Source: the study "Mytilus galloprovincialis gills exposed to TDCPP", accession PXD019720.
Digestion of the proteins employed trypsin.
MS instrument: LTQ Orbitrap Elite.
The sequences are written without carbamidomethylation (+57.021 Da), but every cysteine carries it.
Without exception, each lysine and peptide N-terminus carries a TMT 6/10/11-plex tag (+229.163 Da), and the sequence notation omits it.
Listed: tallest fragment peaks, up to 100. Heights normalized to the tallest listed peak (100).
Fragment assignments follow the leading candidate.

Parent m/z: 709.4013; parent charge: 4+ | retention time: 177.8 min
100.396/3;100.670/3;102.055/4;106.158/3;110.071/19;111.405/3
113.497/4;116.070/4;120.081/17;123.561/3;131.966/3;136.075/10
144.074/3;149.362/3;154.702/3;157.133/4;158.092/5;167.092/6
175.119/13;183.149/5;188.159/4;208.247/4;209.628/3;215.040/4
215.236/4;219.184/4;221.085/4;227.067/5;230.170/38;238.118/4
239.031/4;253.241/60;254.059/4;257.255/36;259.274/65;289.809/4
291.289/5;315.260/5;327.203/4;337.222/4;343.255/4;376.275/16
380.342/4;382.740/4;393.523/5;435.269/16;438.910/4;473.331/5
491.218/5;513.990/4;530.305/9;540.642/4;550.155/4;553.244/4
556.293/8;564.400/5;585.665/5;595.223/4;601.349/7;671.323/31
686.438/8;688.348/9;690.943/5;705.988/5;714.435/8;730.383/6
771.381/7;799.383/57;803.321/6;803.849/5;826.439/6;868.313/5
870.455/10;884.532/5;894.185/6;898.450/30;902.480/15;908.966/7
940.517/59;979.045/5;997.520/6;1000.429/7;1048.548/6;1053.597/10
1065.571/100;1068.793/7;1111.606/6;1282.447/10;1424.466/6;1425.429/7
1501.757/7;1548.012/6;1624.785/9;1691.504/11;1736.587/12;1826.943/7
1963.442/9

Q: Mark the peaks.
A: 175.119 (y1 +R) | 530.305 (y4 +NQI) | 730.383 (y6 +AE) | 940.517 (y8 +PI) | 1053.597 (y9 +L) | 556.293 (b2 +YY) | 671.323 (b3 +D) | 799.383 (b4 +Q) | 898.450 (b5 +V) | 997.520 (b6 +V) | 158.092 (y1-NH3) | 826.439 (y7-NH3) | 771.381 (a4) | 870.455 (a5) | 327.203 (internal QVV) | 601.349 (internal ENK) | 714.435 (internal IENK) | 102.055 (imm(E)) | 136.075 (imm(Y)) | 230.170 (tag ion)

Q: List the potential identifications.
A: YYDQVVAIENKLPIAENQIR
How sure: 0.99

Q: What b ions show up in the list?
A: b2, b3, b4, b5 and b6.

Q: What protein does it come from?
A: Programmed cell death 6-interacting protein (MGAL_10B068196, A0A8B6D9E3), residues 69 to 88.